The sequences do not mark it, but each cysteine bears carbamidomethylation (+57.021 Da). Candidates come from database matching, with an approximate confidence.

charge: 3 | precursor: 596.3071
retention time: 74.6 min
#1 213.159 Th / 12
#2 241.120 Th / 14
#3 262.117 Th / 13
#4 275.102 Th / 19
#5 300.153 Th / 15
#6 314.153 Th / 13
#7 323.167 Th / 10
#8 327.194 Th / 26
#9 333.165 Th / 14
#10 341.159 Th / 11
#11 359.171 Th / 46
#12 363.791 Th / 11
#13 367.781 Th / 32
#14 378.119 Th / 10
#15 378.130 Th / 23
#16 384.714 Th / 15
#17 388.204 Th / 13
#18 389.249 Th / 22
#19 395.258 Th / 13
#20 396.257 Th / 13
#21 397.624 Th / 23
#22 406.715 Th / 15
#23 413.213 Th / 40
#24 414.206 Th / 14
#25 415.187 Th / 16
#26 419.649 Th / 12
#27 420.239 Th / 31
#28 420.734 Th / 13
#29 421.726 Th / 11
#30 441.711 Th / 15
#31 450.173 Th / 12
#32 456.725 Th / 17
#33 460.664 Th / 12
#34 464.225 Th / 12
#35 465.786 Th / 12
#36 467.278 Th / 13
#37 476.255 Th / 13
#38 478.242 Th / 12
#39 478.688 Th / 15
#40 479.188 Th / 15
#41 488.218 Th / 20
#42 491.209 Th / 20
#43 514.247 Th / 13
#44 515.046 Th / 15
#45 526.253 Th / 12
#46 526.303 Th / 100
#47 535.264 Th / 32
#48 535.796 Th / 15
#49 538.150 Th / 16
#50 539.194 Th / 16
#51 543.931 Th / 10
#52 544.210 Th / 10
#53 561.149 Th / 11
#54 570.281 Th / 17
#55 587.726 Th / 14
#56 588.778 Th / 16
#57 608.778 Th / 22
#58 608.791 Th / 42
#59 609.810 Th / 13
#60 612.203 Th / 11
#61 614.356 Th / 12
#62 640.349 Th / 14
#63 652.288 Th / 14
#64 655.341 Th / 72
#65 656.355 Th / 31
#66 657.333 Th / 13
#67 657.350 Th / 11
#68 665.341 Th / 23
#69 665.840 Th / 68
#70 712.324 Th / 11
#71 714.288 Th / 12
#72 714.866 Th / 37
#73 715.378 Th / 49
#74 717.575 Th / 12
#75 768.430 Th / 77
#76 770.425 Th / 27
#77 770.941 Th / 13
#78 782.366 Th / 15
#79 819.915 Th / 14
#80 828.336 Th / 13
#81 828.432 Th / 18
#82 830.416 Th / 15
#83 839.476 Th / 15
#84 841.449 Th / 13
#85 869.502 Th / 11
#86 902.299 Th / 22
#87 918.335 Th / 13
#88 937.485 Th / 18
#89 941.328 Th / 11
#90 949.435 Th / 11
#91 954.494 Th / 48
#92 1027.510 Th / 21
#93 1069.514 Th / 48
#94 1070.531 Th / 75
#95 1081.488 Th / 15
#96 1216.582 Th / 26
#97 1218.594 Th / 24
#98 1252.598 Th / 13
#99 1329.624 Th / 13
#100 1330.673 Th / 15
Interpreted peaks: 300.153 internal-DAL, 341.159 b3-H2O+, 359.171 b3+, 384.714 y6++, 389.249 y3+, 420.239 y7++, 491.209 internal-LFDD, 526.253 y9-H2O++, 526.303 y4+, 535.264 y9++, 608.791 y10++, 655.341 y5+, 665.341 y11++, 714.866 y12++, 768.430 y6+, 819.915 y14-NH3++, 828.432 y14++, 839.476 y7+, 937.485 y8-NH3+, 954.494 y8+, 1069.514 y9+, 1216.582 y10+
Interpretation: MNLVLFDDALEHLTR [firm, 99%]
Chemical formula: C79H127N21O24S; Monoisotopic mass: 1785.9084 Da; Precursor mass error: -5.0 ppm; Bonds covered: 11 of 14; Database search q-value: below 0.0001; Precursor neutral mass: 1785.899 Da

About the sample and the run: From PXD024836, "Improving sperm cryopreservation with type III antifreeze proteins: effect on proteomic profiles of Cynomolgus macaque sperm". Experimental condition: organism: Macaca fascicularis; material: sperm. Proteins were proteolysed with trypsin. The experiment used timsTOF Pro as its mass spectrometer.